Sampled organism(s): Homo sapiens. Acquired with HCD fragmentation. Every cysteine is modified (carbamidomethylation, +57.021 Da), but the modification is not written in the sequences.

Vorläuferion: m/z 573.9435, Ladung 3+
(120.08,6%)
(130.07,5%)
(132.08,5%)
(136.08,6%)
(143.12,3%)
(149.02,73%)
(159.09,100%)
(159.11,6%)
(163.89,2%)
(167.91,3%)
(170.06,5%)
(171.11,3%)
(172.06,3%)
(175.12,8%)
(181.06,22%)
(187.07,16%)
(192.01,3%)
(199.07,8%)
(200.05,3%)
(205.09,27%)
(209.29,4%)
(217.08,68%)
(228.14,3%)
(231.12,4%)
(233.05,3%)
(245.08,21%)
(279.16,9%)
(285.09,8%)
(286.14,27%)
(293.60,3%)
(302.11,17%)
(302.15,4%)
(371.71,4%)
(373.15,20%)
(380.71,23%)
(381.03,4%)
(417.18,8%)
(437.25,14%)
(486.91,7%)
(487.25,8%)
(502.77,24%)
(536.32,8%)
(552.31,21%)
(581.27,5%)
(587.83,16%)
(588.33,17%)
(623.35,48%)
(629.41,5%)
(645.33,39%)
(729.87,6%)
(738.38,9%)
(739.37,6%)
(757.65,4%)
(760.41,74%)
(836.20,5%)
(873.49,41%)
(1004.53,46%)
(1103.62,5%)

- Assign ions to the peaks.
  175.12 [y1 +R], 536.32 [y4 +FTL], 623.35 [y5 +S], 760.41 [y6 +H], 380.71 [y6++], 873.49 [y7 +L], 437.25 [y7++], 1004.53 [y8 +M], 502.77 [y8++], 552.31 [y9++ +V], 587.83 [y10++ +A], 645.33 [y11++ +D], 738.38 [y12++ +W], 245.08 [b2 +DE], 371.71 [y6-H2O++], 729.87 [y12-NH3++], 217.08 [a2], 143.12 [int AV-CO], 171.11 [int AV], 187.07 [int DA], 231.12 [int VM], 286.14 [int DAV], 302.11 [int WD], 373.15 [int WDA], 417.18 [int DAVM], 120.08 [imm. F], 159.09 [imm. W], 588.33 [y10++ isotope]

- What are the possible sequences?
  DEWDAVMLHSFTLR, 99%